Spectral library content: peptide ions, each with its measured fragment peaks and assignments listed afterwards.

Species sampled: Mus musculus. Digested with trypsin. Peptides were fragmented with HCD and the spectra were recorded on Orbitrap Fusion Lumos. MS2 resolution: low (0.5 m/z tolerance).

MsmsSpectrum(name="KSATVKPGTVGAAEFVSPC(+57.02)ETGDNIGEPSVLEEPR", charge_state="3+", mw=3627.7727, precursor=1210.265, mz=np.array([272.18, 401.18, 487.23, 530.21, 615.29, 643.28, 649.80, 709.11, 722.89, 723.44, 772.38, 772.84, 773.42, 815.87, 816.38, 926.48, 927.47, 928.40, 999.95, 1000.42, 1000.92, 1043.43, 1043.96, 1055.50, 1059.53, 1112.53, 1113.51, 1114.50, 1145.53, 1202.56, 1203.12, 1203.50, 1204.48, 1204.93, 1205.34, 1205.80, 1225.52, 1226.62, 1259.04, 1259.54, 1260.03, 1260.59, 1339.59, 1340.57, 1351.94, 1352.49, 1353.07, 1353.59, 1508.07, 1509.05, 1511.65, 1512.65, 1543.78, 1544.65, 1545.75, 1612.75, 1613.71, 1630.64, 1630.97, 1631.82, 1632.80, 1679.70, 1998.68, 1999.83]), y=np.array([27, 15, 16, 14, 19, 27, 11, 11, 14, 14, 26, 16, 11, 23, 25, 100, 56, 14, 32, 52, 36, 15, 17, 13, 11, 80, 48, 22, 12, 14, 19, 11, 21, 33, 24, 15, 13, 13, 22, 26, 36, 14, 17, 14, 12, 62, 33, 26, 15, 12, 20, 15, 23, 15, 13, 23, 24, 21, 14, 25, 18, 12, 17, 24]), label=["y2", "y3", "b5", "y4", "b6", "y5", "b14++", "", "b15++", "", "b16++", "", "", "", "b17++", "y8", "y8 13C", "", "", "y18++", "", "", "y19++", "y9", "b21++", "y10", "y10 13C", "", "b23++", "b24++", "", "", "precursor-H2O+++", "", "", "", "y11", "", "", "b25++", "", "", "y12", "y12 13C", "", "b27++", "", "", "y29++", "", "y14", "y14 13C", "b16", "b16 13C", "", "y15", "y15 13C", "", "b17", "", "", "b33++", "", ""])
Match probability: 99%

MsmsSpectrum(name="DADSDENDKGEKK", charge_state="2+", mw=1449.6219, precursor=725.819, mz=np.array([187.09, 202.16, 275.33, 281.07, 299.05, 300.07, 302.08, 360.06, 392.19, 408.99, 429.08, 459.08, 460.14, 461.35, 466.13, 476.96, 482.27, 483.11, 504.00, 505.06, 523.00, 527.00, 532.97, 551.68, 557.77, 566.23, 569.18, 575.31, 578.14, 602.02, 613.98, 623.60, 633.13, 634.18, 637.67, 650.49, 656.53, 659.05, 659.36, 661.17, 661.76, 662.32, 663.12, 668.35, 671.61, 677.68, 681.29, 682.31, 690.09, 692.18, 695.25, 697.16, 703.77, 707.21, 708.10, 716.87, 717.40, 817.26, 818.40, 862.24, 934.77, 1176.44, 1304.22, 1375.81]), y=np.array([16, 13, 27, 18, 18, 32, 24, 17, 20, 13, 25, 14, 15, 16, 15, 22, 14, 16, 14, 15, 17, 19, 14, 14, 16, 18, 17, 35, 22, 13, 17, 25, 24, 14, 23, 13, 23, 17, 16, 30, 13, 33, 26, 27, 30, 25, 20, 18, 17, 21, 13, 17, 13, 58, 62, 100, 54, 15, 38, 15, 13, 27, 13, 15]), label=["b2", "", "y2", "", "", "", "b3", "", "", "", "", "", "", "y4", "", "", "", "", "b5", "", "", "", "", "", "", "", "", "y10++", "", "", "", "", "b6", "", "", "", "", "", "", "", "", "", "", "y12++", "", "", "", "", "", "", "", "", "", "", "", "precursor-H2O++", "", "", "y7", "b8", "", "b11", "", ""])
Match probability: 99%